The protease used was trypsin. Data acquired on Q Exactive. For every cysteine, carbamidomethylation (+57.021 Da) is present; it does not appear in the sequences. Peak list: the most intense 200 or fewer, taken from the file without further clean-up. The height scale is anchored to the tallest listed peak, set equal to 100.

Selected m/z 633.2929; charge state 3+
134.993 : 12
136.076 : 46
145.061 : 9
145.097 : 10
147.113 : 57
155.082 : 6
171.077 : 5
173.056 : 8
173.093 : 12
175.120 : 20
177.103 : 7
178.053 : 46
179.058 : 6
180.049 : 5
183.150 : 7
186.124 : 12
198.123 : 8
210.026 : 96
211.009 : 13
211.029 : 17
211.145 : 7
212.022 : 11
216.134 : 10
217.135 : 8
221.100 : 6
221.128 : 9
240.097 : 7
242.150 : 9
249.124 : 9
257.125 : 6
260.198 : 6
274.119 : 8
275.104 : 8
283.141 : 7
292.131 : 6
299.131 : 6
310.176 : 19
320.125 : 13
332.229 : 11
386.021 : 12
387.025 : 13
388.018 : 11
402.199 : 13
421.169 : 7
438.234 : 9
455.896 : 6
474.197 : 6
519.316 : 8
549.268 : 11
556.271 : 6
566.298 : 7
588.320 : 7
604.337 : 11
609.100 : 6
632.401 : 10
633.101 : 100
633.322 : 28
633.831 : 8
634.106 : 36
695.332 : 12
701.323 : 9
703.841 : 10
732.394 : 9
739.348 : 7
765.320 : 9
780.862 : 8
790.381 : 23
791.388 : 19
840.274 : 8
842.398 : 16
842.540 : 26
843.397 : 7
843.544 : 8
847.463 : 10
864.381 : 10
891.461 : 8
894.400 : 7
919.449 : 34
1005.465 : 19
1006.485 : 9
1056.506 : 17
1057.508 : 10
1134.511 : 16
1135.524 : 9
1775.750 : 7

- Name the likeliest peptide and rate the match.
  DGFTAGSKEYFEQQYK - 99%

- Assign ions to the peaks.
  immonium Y 136.076
a2 145.061
y1 147.113
b2 173.056
a3 292.131
y2 310.176
b3 320.125
GSKE internal 402.199
b4 421.169
y3 438.234
b5-H2O 474.197
y4-NH3 549.268
y4 566.298
y5 695.332
y11^2 703.841
y12^2 739.348
y13-H2O^2 780.862
y6 842.398
y6 iso1 843.397
y7 1005.465
y8 1134.511
y8 iso1 1135.524

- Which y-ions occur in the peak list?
  y1, y2, y3, y4, y5, y6, y7, y8, y11 and y12.

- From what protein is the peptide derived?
  Enoyl-CoA hydratase/isomerase domain-containing protein (LtaPh_3633800, A0A640KUU3, Leishmania tarentolae), residues 995 to 1010.